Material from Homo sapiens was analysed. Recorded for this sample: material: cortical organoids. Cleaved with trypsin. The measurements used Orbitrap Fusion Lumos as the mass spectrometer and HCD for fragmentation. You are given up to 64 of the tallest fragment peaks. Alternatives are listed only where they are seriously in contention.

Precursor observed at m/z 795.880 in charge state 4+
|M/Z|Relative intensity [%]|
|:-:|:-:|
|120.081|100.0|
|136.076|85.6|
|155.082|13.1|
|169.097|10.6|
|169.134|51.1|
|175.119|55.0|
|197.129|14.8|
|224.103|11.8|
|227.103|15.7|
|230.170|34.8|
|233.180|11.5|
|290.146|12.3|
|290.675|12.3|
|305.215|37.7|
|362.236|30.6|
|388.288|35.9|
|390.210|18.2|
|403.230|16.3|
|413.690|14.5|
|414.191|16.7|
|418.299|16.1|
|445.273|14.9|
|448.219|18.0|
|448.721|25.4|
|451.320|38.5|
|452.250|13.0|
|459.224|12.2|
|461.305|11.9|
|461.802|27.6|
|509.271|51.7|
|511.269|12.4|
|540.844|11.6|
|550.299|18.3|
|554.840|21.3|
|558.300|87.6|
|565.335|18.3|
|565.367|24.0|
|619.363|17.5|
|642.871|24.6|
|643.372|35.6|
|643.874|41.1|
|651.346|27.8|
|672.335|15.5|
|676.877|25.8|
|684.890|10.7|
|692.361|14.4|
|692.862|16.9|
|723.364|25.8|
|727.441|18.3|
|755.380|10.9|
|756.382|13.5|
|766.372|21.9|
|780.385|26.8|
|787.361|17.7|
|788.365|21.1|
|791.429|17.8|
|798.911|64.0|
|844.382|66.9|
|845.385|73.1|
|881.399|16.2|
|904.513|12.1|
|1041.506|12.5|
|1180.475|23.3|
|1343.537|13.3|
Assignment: [+304.2071]-GM[+15.9949]YDGPVFDLTTT[+79.9663]PK[+304.2071]GGT[+79.9663]PAGSAR 0.60; alternatively [+304.2071]-GM[+15.9949]YDGPVFDLT[+79.9663]TTPK[+304.2071]GGT[+79.9663]PAGSAR 0.15; alternatively [+304.2071]-GM[+15.9949]YDGPVFDLTT[+79.9663]TPK[+304.2071]GGT[+79.9663]PAGSAR 0.10
Assignments under the best match: 175.119 is y1 +R | 390.210 is y4 +GSA | 558.300 is y6 +PA | 362.236 is b1 +[+304.2071]-G | 509.271 is b2 +M[+15.9949] | 672.335 is b3 +Y | 787.361 is b4 +D | 844.382 is b5 +G | 755.380 is y9-H3PO4 | 642.871 is y11-H3PO4^2 | 445.273 is b2-CH4SO | 723.364 is b4-CH4SO | 780.385 is b5-CH4SO | 459.224 is PVFD internal | 120.081 is immonium F | 136.076 is immonium Y | 305.215 is intact tag | 643.372 is y11-H3PO4^2 M+1 | 643.874 is y11-H3PO4^2 M+2